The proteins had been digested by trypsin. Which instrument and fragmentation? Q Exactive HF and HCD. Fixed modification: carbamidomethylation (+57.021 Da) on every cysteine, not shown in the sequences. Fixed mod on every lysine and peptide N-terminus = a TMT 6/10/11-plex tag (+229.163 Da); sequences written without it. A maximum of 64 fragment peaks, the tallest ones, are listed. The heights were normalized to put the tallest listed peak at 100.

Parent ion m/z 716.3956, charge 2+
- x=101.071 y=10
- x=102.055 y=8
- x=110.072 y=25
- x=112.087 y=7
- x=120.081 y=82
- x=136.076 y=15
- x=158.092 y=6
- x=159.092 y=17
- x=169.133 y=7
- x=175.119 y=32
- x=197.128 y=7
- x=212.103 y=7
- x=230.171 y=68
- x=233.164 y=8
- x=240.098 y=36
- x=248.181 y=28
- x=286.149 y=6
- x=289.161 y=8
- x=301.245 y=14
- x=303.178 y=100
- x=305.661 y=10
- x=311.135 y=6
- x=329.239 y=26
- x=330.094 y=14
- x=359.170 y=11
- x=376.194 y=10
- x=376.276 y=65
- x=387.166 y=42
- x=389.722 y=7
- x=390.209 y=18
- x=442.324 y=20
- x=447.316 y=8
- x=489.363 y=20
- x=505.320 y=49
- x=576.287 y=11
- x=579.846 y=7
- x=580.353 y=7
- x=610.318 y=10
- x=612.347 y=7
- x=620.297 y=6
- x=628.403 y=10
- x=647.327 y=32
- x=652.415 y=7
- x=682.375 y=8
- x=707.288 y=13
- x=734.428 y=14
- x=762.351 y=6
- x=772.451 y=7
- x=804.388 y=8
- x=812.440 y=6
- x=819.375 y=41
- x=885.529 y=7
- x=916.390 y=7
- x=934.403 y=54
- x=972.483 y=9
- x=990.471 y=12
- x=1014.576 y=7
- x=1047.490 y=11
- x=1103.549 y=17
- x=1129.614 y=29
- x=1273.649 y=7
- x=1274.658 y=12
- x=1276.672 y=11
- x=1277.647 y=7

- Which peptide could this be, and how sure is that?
  #1 VLWSGLEDQR | 99%

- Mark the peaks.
  * 101.071 = Imm-Q
* 102.055 = Imm-E
* 112.087 = Imm-R-NH3
* 158.092 = y(1)-NH3
* 159.092 = Imm-W
* 175.119 = y(1)
* 230.171 = tag ion
* 286.149 = y(2)-NH3
* 301.245 = a(1)
* 303.178 = y(2)
* 329.239 = b(1)
* 442.324 = b(2)
* 628.403 = b(3)
* 772.451 = b(5)
* 804.388 = y(7)
* 885.529 = b(6)
* 990.471 = y(8)
* 1014.576 = b(7)
* 1103.549 = y(9)
* 1129.614 = b(8)

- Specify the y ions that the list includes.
  y1, y2, y7, y8 and y9.

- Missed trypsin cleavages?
  It has none.